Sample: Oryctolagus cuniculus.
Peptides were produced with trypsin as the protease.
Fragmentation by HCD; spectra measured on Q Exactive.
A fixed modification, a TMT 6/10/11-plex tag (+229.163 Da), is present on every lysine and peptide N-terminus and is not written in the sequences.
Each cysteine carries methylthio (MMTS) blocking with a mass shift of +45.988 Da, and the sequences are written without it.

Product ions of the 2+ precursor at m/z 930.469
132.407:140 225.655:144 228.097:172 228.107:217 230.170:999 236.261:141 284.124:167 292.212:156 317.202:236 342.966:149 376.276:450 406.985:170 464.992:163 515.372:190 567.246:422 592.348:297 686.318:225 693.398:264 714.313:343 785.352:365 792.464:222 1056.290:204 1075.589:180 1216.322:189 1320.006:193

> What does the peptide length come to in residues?
It has 13 residues.

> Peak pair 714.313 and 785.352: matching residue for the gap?
The spacing of 71.039 matches alanine (A), whose residue mass is 71.037.

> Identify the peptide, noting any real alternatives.
SCTFAPADVTSEK (99%)

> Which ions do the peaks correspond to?
376.276  y1
592.348  y3
693.398  y4
792.464  y5
1075.589  y8
317.202  b1
567.246  b3
714.313  b4
785.352  b5
686.318  a4
284.124  internal PAD
230.170  tag ion